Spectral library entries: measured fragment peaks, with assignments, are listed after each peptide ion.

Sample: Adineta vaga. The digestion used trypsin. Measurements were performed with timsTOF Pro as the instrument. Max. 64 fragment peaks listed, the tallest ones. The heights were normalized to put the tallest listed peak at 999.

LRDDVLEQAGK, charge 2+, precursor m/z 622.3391
    1242.668;999
    841.441;98 "b(7)"
    1225.649;63
    712.400;59 "b(6)"
    599.315;45 "b(5)"
    1040.535;44 "b(9)"
    969.497;42 "b(8)"
    500.247;38 "b(4)"
    613.330;30 "precursor-H2O++"
    1012.542;29 "a(9)"
    1097.557;26 "b(10)"
    813.447;25 "a(7)"
    5000.000;21
    532.274;20 "y(5)"
    941.506;16 "a(8)"
    1114.577;16
    275.171;16 "y(3)"
    1068.564;16
    684.404;15 "a(6)"
    403.232;15 "y(4)"
    974.483;15 "y(9)"
    858.466;14
    744.425;13 "y(7)"
    929.540;11
    645.357;10 "y(6)"
    386.206;10 "y(4)-NH3"
Chance of being right: 99%

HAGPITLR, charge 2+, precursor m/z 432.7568
    727.446;999 "y(7)"
    656.410;929 "y(6)"
    864.509;227 "precursor"
    599.388;123 "y(5)"
    639.385;80 "y(6)-NH3"
    612.384;75
    710.421;50 "y(7)-NH3"
    737.431;39
    577.305;37 "b(6)"
    248.115;30 "b(3)-H2O"
    209.105;30 "b(2)"
    423.757;27
    582.364;25 "y(5)-NH3"
    507.331;24
    554.355;23
    549.312;22 "a(6)"
    672.388;22 "b(7)-H2O"
    589.330;22
    372.220;20
    561.343;17
    422.239;16
    718.380;16
    727.507;16
    684.426;15
    399.236;15
    268.104;15
    415.240;15
    288.204;14 "y(2)"
    4298.627;14
    728.414;14
    604.348;14
    595.360;14
    312.196;14
    638.399;14 "y(6)-H2O"
    476.263;13 "b(5)"
    662.393;13
    693.405;13
    491.309;12
    307.119;11
    721.397;11
    440.250;11
    362.204;11
    210.123;11
    561.302;10
    224.637;10
    576.826;10
    430.257;10
    622.368;10
    737.341;10
Chance of being right: 99%

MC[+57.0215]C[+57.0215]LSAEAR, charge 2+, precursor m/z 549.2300
    806.383;999 "y(7)"
    646.354;656 "y(6)"
    533.268;613 "y(5)"
    871.488;550
    966.412;277 "y(8)"
    657.357;202
    770.442;175
    984.572;153
    446.238;135 "y(4)"
    452.109;107 "b(3)"
    361.103;105
    483.711;97 "y(8)++"
    966.415;92
    321.072;87
    264.082;77 "a(2)"
    361.098;75
    292.079;72 "b(2)"
    878.550;69
    590.303;64
    542.329;57
    332.197;51
    881.481;45
    343.145;44 "int C[+57.0215]LS-H2O"
    301.187;42
    788.364;40 "y(7)-H2O"
    853.474;37
    246.157;37 "y(2)"
    947.392;35
    246.128;35
    414.273;34
    667.337;32
    552.297;32
    244.165;31
    454.108;30
    521.183;30 "int C[+57.0215]C[+57.0215]LS"
    628.342;30 "y(6)-H2O"
    525.300;28
    533.247;28
    503.171;27
    629.333;27 "y(6)-NH3"
    1079.643;26
    375.202;26 "y(3)"
    769.405;26
    715.363;25
    565.192;25 "b(4)"
    326.119;25
    710.464;25
    949.389;24 "y(8)-NH3"
    270.091;24
    609.360;23
    275.054;23
    361.154;23 "int C[+57.0215]LS"
    436.253;23
    358.175;22 "y(3)-NH3"
    721.267;22
    227.178;22
    264.094;20
    524.325;20
    533.286;20
    657.333;20
    790.362;19
    298.121;19
    516.244;19 "y(5)-NH3"
    822.453;18
Chance of being right: 99%